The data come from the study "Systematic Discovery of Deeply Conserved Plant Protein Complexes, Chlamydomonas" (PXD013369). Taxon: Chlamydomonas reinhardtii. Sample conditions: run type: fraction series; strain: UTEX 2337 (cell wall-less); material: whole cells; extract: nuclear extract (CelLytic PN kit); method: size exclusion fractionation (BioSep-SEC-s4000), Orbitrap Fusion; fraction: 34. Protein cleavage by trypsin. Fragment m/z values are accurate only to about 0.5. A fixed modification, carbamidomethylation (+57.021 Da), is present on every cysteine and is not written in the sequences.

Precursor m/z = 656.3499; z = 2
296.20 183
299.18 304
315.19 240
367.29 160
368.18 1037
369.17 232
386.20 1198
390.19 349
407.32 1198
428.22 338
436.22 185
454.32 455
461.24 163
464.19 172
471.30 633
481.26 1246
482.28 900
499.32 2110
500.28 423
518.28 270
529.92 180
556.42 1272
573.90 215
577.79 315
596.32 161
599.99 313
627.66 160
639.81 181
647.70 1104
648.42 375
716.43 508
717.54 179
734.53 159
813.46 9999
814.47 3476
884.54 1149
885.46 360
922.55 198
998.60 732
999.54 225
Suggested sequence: ISLNAPPTGASQR
Assignment confidence: 0.99
Modifications: none; Calculated mass: 1310.6943 Da; Mass error: -6.9 ppm; Explained intensity: 79%; Bonds covered: 9 of 12; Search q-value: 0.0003; Protein: Uncharacterized protein (CHLRE_09g396800v5, A0A2K3DD56); Residues: 381-393; Species: Chlamydomonas reinhardtii; Neutral mass: 1310.685 Da
Marked peaks:
296.20 183 "b3-18"
299.18 304 "unknown"
315.19 240 "unknown"
367.29 160 "unknown"
368.18 1037 "unknown"
369.17 232 "unknown"
386.20 1198 "unknown"
390.19 349 "y3"
407.32 1198 "y8^2"
428.22 338 "b4"
436.22 185 "unknown"
454.32 455 "unknown"
461.24 163 "y4"
464.19 172 "unknown"
471.30 633 "a5"
481.26 1246 "b5-18"
482.28 900 "unknown"
499.32 2110 "b5"
500.28 423 "unknown"
518.28 270 "y5"
529.92 180 "unknown"
556.42 1272 "y11^2"
573.90 215 "unknown"
577.79 315 "unknown"
596.32 161 "unknown"
599.99 313 "y12^2"
627.66 160 "unknown"
639.81 181 "unknown"
647.70 1104 "prec-18^2"
648.42 375 "unknown"
716.43 508 "y7"
717.54 179 "y7+i"
734.53 159 "unknown"
813.46 9999 "y8"
814.47 3476 "y8+i"
884.54 1149 "y9"
885.46 360 "y9+i"
922.55 198 "b10"
998.60 732 "y10"
999.54 225 "y10+i"